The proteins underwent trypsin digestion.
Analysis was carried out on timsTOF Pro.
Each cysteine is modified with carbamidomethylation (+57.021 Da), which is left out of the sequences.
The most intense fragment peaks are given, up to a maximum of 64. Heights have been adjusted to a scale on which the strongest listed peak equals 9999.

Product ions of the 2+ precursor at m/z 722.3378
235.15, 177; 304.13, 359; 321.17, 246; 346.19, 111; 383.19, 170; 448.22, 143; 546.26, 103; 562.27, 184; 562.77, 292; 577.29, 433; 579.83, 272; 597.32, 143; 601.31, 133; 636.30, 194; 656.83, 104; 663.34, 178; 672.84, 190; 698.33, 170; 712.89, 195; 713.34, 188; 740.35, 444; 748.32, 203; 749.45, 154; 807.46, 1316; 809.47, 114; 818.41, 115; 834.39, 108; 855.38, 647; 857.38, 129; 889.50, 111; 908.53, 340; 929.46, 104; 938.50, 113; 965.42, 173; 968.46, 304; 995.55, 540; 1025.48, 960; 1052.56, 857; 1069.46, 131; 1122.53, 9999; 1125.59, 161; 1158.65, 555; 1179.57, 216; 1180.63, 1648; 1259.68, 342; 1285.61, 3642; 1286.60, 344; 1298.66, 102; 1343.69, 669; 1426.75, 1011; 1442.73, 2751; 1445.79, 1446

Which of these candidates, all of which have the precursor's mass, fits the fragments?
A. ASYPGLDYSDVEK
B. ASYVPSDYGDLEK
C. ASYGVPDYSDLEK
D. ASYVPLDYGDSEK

A
Matched ions (b and y): 7 for A, 2 for B, 2 for C and 2 for D.

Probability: 0.99
Peak annotations:
ion	m/z
b3-H2O+	304.13
PGLD internal	383.19
PGLDY internal	546.26
y5+	577.29
precursor-H2O++	713.34
y6+	740.35
y7+	855.38
y8+	968.46
y9+	1025.48
b10+	1069.46
y10+	1122.53
y11+	1285.61
Apparently also in the isolation window: VYGAGSTPLYLSSK [z=2] - b5+ 448.22, y7+ 807.46, y9+ 995.55, y10+ 1052.56, y12+ 1180.63, y13+ 1343.69